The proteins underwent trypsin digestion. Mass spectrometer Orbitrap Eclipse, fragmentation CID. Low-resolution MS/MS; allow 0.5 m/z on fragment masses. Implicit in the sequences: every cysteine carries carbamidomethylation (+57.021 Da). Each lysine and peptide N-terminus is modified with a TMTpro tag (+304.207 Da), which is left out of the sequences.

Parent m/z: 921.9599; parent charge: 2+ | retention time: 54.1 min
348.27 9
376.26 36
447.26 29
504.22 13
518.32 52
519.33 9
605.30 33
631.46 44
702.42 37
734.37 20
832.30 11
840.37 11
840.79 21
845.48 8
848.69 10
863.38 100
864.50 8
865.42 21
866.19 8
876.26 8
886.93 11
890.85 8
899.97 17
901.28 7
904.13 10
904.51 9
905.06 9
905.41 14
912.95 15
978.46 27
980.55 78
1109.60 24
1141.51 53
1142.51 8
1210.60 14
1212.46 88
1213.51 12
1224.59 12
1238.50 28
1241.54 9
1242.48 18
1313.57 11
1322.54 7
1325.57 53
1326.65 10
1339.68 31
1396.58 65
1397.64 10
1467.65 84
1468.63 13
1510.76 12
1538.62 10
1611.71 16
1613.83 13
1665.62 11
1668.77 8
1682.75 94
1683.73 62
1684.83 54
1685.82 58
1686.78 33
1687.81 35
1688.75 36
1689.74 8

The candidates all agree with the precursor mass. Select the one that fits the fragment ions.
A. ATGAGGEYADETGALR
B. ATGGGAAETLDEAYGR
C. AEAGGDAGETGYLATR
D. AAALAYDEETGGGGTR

The answer is D. Matched b and y ions stand at 9 for A, 5 for B, 8 for C and 22 for D.

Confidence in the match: 0.99
Peaks accounted for:
- y9, 863.38
- y12, 1212.46
- y15, 1467.65
- b7, 980.55
- y14, 1396.58
- y13, 1325.57
- y11, 1141.51
- b3, 518.32
- b4, 631.46
- b5, 702.42
- b1, 376.26
- y7, 605.30
- b10, 1339.68
- y5 or b2, 447.26
- b9, 1238.50
- y10, 978.46
- b8, 1109.60
- b6, 865.42
- y8, 734.37
- parent-H2O(2+), 912.95
- a9, 1210.60
- y6, 504.22
- y15 iso1, 1468.63
- y12 iso1, 1213.51
- b13, 1510.76
- y13 iso1, 1326.65
- y14 iso1, 1397.64
- b3 iso1, 519.33
- a1, 348.27
- b15, 1668.77
- y11 iso1, 1142.51
- y9 iso1, 864.50
- b10-NH3, 1322.54